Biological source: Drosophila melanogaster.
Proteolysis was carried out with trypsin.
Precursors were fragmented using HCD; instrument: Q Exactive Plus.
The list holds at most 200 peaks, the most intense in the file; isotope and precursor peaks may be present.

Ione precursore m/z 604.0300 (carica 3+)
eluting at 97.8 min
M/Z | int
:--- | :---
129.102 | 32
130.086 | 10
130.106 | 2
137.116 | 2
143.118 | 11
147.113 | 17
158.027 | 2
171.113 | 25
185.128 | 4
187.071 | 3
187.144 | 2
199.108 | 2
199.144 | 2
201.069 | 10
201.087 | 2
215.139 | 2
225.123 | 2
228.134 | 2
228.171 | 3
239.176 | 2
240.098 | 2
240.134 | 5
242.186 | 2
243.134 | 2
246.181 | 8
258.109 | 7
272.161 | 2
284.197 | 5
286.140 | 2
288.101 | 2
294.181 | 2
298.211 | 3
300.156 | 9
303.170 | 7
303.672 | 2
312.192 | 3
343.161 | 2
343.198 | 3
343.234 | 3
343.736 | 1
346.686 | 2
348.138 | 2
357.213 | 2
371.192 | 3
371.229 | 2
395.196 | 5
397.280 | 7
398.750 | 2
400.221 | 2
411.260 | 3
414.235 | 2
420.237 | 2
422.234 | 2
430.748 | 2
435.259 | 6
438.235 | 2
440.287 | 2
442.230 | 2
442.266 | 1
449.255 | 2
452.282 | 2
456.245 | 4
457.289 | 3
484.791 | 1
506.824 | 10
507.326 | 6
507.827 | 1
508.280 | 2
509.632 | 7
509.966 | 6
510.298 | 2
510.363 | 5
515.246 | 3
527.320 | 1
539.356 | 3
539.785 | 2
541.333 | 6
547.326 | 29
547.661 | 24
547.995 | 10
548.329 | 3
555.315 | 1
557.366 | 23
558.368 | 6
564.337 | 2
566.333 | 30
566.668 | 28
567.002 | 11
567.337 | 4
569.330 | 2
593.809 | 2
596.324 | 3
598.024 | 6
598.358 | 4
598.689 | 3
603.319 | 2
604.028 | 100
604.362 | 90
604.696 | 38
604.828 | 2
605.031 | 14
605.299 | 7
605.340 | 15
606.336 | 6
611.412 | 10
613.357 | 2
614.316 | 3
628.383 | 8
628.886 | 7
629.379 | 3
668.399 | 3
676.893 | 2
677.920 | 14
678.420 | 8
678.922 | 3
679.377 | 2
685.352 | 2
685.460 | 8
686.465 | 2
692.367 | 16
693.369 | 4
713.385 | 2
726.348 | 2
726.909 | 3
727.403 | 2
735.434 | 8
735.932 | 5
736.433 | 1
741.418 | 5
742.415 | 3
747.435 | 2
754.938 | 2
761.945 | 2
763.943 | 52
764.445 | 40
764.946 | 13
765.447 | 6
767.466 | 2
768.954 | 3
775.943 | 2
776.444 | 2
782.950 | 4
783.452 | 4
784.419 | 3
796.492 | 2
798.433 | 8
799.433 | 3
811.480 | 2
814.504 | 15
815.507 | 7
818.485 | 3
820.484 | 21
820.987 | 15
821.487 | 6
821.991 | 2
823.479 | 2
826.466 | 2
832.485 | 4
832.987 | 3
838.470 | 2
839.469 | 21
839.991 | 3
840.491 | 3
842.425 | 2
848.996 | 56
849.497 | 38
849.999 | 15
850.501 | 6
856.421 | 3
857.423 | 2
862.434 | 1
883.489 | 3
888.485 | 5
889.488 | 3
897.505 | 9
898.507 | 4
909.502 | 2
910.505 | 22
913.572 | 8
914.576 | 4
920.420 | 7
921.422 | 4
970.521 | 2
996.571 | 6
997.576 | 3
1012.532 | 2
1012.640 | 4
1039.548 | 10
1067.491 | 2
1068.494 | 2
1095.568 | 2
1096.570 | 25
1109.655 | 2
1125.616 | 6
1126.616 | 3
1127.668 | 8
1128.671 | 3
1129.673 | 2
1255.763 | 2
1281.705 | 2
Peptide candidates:
* LGLGDVKDVVEKPTIVK (99%)
Mass error: +3.9 ppm | Explained intensity: 75% | Protein match: Regulator of chromosome condensation (Rcc1, P25171) | Protein's organism: Drosophila melanogaster | Observed mass: 1809.068 Da
Assignments: [(147.113, "y1 +K"), (246.181, "y2 +V"), (557.366, "y5 +PTI"), (685.460, "y6 +K"), (343.234, "y6++"), (814.504, "y7 +E"), (913.572, "y8 +V"), (457.289, "y8++"), (1012.640, "y9 +V"), (506.824, "y9++"), (1127.668, "y10 +D"), (564.337, "y10++"), (1255.763, "y11 +K"), (628.383, "y11++"), (677.920, "y12++ +V"), (735.434, "y13++ +D"), (763.943, "y14++ +G"), (509.632, "y14+++"), (820.484, "y15++ +L"), (547.326, "y15+++"), (848.996, "y16++ +G"), (566.333, "y16+++"), (171.113, "b2 +LG"), (284.197, "b3 +L"), (456.245, "b5 +GD"), (555.315, "b6 +V"), (798.433, "b8 +KD"), (897.505, "b9 +V"), (449.255, "b9++"), (996.571, "b10 +V"), (1125.616, "b11 +E"), (782.950, "b15++"), (832.485, "b16++ +V"), (129.102, "y1-H2O"), (130.086, "y1-NH3"), (228.171, "y2-H2O"), (539.356, "y5-H2O"), (796.492, "y7-H2O"), (398.750, "y7-H2O++"), (1109.655, "y10-H2O"), (754.938, "y14-H2O++"), (811.480, "y15-H2O++"), (839.991, "y16-H2O++"), (438.235, "b5-H2O"), (823.479, "b16-H2O++"), (143.118, "a2"), (527.320, "a6"), (598.024, "precursor-H2O+++"), (604.028, "precursor+++"), (187.144, "internal TI-CO"), (199.108, "internal PT"), (199.144, "internal VV"), (215.139, "internal TI"), (228.134, "internal GLG"), (286.140, "internal LGD"), (294.181, "internal PTI-H2O"), (312.192, "internal PTI"), (343.161, "internal GLGD"), (343.198, "internal DVK"), (357.213, "internal VEK"), (400.221, "internal GDVK"), (411.260, "internal PTIV"), (440.287, "internal KPTI"), (442.266, "internal VKDV"), (130.106, "y1-H2O M+1"), (343.736, "y6++ M+1"), (507.326, "y9++ M+1"), (507.827, "y9++ M+2"), (509.966, "y14+++ M+1"), (510.298, "y14+++ M+2"), (547.661, "y15+++ M+1"), (547.995, "y15+++ M+2"), (548.329, "y15+++ M+3"), (558.368, "y5 M+1"), (566.668, "y16+++ M+1"), (567.002, "y16+++ M+2"), (567.337, "y16+++ M+3"), (598.358, "precursor-H2O+++ M+1"), (598.689, "precursor-H2O+++ M+2"), (604.362, "precursor+++ M+1"), (604.696, "precursor+++ M+2"), (605.031, "precursor+++ M+3"), (628.886, "y11++ M+1"), (678.420, "y12++ M+1"), (678.922, "y12++ M+2"), (686.465, "y6 M+1"), (735.932, "y13++ M+1"), (736.433, "y13++ M+2"), (764.445, "y14++ M+1"), (764.946, "y14++ M+2"), (765.447, "y14++ M+3"), (783.452, "b15++ M+1"), (799.433, "b8 M+1"), (815.507, "y7 M+1"), (820.987, "y15++ M+1"), (821.487, "y15++ M+2"), (821.991, "y15++ M+3"), (832.987, "b16++ M+1"), (840.491, "y16-H2O++ M+1"), (849.497, "y16++ M+1"), (849.999, "y16++ M+2"), (850.501, "y16++ M+3"), (898.507, "b9 M+1"), (914.576, "y8 M+1"), (997.576, "b10 M+1"), (1126.616, "b11 M+1"), (1128.671, "y10 M+1"), (1129.673, "y10 M+2")]